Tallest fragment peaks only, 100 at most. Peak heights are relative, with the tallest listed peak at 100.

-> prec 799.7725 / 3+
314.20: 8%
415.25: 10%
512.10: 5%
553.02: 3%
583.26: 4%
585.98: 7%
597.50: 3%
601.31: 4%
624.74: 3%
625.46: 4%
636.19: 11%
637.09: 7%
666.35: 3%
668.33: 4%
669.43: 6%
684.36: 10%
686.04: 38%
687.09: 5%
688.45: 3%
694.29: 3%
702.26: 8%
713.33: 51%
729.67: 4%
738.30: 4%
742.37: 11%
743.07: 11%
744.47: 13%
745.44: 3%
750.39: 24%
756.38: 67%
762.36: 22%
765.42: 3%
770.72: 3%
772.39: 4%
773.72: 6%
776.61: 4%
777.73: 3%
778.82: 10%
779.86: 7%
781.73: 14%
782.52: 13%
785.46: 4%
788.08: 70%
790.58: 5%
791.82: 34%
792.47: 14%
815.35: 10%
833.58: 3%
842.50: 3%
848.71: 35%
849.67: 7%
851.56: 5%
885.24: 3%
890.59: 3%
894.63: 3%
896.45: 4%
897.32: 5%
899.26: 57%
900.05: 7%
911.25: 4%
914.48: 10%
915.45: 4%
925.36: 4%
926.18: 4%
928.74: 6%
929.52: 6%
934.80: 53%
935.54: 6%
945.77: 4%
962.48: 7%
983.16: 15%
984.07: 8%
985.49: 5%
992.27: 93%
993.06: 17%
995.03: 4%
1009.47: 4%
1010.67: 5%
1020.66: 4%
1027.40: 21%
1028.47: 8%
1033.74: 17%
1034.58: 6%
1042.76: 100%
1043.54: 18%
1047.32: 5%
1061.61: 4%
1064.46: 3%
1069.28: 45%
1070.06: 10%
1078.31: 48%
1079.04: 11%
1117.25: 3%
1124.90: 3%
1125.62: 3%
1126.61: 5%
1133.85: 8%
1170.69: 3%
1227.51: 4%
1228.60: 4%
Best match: (+42.01)-AEATDATLVLVTGAGGFIATHIVK
Confidence in the match: 0.99
Modified residues: acetylation on the N-terminus
Chemical formula: C108H177N27O34
Calculated mass: 2396.2951 Da
Precursor error: +0.2 ppm
Intensity explained: 50%
Bond coverage: 15 of 23
Precursor neutral mass: 2396.296 Da
Residues the ladder does not order: V11-T12, G13-A14, I18-A19, T20-K24
Peaks accounted for:
- y5, 597.50
- y7, 781.73
- y8, 928.74
- y10, 1042.76
- y12, 1170.69
- y12++, 585.98
- y14++, 686.04
- y15++, 742.37
- y16++, 791.82
- y17++, 848.71
- y18++, 899.26
- y19++, 934.80
- y20++, 992.27
- y22++, 1078.31
- y23+++, 762.36
- b3, 314.20
- b4, 415.25
- b6, 601.31
- b7, 702.26
- b8, 815.35
- b9, 914.48
- b10, 1027.40
- y20-H2O++, 983.16
- y21-H2O++, 1033.74
- b7-H2O, 684.36
- b9 M+1, 915.45
- b10 M+1, 1028.47

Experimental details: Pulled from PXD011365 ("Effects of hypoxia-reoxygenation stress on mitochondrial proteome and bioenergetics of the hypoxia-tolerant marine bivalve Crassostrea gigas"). Organism: Magallana gigas. Experimental condition: material: gill mitochondria; extract: phosphoprotein-enriched mitochondrial proteins. Cleavage enzyme: trypsin. Fragment m/z values are accurate only to about 0.5.